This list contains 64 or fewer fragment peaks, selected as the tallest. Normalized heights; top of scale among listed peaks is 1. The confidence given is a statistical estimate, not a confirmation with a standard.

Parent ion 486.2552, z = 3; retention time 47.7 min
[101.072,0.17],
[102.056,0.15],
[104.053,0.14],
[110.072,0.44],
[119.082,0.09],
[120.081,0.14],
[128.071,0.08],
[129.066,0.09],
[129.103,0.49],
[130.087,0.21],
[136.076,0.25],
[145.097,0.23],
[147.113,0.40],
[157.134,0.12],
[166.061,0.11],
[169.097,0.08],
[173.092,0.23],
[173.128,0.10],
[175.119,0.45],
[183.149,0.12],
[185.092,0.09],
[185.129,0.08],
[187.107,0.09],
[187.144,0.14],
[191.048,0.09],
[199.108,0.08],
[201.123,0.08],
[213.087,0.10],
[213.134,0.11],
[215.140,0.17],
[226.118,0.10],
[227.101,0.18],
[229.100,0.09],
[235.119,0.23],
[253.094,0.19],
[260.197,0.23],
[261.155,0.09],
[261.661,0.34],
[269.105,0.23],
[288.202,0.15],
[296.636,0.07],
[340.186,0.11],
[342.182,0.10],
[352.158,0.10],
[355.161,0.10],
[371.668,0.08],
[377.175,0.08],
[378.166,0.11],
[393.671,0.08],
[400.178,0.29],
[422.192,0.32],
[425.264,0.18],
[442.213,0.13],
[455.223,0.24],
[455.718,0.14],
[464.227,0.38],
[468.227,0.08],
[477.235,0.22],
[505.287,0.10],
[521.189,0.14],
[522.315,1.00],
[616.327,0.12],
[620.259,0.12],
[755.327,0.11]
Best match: MHHDVTTIPHLR (99%)
Molecular formula: C63H101N21O17S
Calculated monoisotopic mass: 1455.7405 Da
Share of listed intensity explained: 33%
Bond coverage: 7 of 11
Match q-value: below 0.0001
Species: Caenorhabditis elegans
Order not shown by the fragments: M1-H2, H3-D4, T6-I8
Assignments: 522.315 y4; 175.119 y1; 110.072 imm H; 261.661 y4++; 269.105 b2; 425.264 y3; 288.202 y2; 104.053 imm M; 521.189 b4; 620.259 b5; 378.166 a3; 213.134 y3++; 505.287 y4-NH3; 352.158 b6-H2O++; 468.227 b8++

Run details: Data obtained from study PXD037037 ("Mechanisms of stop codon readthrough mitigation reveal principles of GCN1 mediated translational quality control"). Organisms in this study: Caenorhabditis elegans and Homo sapiens. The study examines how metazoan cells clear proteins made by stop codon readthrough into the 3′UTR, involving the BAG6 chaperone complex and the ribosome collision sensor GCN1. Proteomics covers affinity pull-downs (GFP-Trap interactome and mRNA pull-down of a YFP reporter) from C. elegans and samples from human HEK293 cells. Digest: trypsin. The fragmentation method was HCD, and the measurements were made on Q Exactive HF.